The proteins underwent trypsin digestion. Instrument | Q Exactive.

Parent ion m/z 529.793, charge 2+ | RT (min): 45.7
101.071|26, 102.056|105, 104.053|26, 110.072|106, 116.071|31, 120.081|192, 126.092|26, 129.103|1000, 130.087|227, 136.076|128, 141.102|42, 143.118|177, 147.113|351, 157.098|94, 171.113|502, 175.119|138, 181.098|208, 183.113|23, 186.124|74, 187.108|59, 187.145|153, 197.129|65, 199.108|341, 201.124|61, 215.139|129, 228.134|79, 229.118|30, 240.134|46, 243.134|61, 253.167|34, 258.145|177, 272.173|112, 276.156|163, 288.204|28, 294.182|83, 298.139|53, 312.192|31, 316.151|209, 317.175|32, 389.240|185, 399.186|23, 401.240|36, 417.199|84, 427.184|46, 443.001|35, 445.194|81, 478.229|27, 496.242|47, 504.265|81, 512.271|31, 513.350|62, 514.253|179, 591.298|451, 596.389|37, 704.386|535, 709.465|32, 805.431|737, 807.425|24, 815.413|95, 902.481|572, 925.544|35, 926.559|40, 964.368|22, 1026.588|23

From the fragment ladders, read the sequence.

The precursor m/z of 529.793 at charge 2+ translates to a neutral mass of 1057.571 Da.

Reading the y ions from the C-terminus, with water plus a proton (19.018) as the start:
y1 147.113: +128.095 = K
y2 276.156: +129.043 = E
y3 389.240: +113.084 = L/I
y4 504.265: +115.025 = D
y5 591.298: +87.033 = S
y6 704.386: +113.088 = L/I
y7 805.431: +101.045 = T
y8 902.481: +97.050 = P
The last y ion falls 156.10 short of MH+, which corresponds to possibly R, or G + V

That gives <156.10>PTLSDLEK; these steps do not settle the rest. I and L are not distinguished.

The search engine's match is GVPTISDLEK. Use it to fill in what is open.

- GV: calculated 156.090, observed 156.10
Its calculated mass is 1057.566 Da, and the precursor gives 1057.571.

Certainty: 0.99
Annotated peaks: 147.113 = y1 | 276.156 = y2 | 389.240 = y3 | 504.265 = y4 | 591.298 = y5 | 704.386 = y6 | 805.431 = y7 | 902.481 = y8 | 157.098 = b2 | 130.087 = y1-NH3 | 258.145 = y2-H2O | 129.103 = a2 | 171.113 = internal PT-CO | 181.098 = internal PT-H2O | 183.113 = internal IS-H2O | 187.145 = internal TI-CO | 197.129 = internal VP | 199.108 = internal PT | 201.124 = internal IS | 215.139 = internal TI | 229.118 = internal DL | 243.134 = internal LE | 294.182 = internal PTI-H2O | 298.139 = internal ISD-H2O | 312.192 = internal PTI | 316.151 = internal ISD | 417.199 = internal TISD | 445.194 = internal SDLE | 514.253 = internal PTISD | 102.056 = imm(E)